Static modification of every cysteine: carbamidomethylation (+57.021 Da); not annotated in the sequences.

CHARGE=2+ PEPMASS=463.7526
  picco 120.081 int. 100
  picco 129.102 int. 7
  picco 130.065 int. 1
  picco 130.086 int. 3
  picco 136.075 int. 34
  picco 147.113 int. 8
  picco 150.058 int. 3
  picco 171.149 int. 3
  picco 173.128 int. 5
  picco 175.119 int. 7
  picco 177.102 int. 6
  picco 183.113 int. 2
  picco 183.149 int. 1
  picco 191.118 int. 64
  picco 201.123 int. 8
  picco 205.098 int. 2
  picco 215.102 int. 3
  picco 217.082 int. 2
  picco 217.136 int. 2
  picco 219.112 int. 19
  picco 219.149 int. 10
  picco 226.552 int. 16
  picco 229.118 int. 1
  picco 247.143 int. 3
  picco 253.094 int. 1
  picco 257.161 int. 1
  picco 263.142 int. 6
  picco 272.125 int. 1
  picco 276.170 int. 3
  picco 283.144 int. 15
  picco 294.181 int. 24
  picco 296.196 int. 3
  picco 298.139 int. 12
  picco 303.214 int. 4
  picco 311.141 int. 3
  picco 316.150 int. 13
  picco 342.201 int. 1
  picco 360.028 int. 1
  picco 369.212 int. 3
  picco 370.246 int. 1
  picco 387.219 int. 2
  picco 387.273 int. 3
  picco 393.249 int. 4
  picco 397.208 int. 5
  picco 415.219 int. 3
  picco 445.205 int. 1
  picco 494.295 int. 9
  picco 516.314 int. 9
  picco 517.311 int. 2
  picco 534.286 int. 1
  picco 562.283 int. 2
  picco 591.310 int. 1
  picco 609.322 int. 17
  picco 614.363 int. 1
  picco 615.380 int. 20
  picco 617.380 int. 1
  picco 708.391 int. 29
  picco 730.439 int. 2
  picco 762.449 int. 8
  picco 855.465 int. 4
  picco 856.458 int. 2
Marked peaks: y1 +K 147.113, y2 +F 294.181, y3 +V 393.249, y4 +T 494.295, y5 +D 609.322, y6 +V 708.391, y7 +F 855.465, b2 +AF 219.112, y1-18 129.102, y1-17 130.086, y2-18 276.170, y5-18 591.310, a2 191.118, internal-TV-28 173.128, internal-TV-18 183.113, internal-TV 201.123, internal-VD 215.102, internal-DT 217.082, internal-FV-28 219.149, internal-FV 247.143, internal-VDT-18 298.139, internal-VDT 316.150, internal-VDTV 415.219, imm(F) 120.081
Interpretation: AFVDTVFK (99%)
Elemental formula: C45H67N9O12
Calculated mass: 925.4909 Da
Share of listed intensity explained: 66%
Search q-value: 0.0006
From protein: Uncharacterized protein (CBS1_04960, A0ABX5QRW9)
Location: 413-420
Neutral mass: 925.491 Da
Stretches of unproven order: none
Probable co-eluting peptide: YFVELVR/2 at m/z 463.26, with y1 175.119, b2 311.141, y3 387.273, y4 516.314, y5 615.380, y6 762.449

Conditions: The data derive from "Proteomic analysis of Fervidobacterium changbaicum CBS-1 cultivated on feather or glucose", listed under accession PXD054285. This sample is of Fervidobacterium changbaicum origin. Bead-beating protein extraction, short SDS-PAGE migration, single band excision, cysteine alkylation, trypsin digestion; Exploris 480 data-dependent acquisition, label-free spectral counting. Recorded for this sample: strain: CBS-1; genome: CP026721. Proteolytic enzyme: trypsin. Instrument: Orbitrap Exploris 480.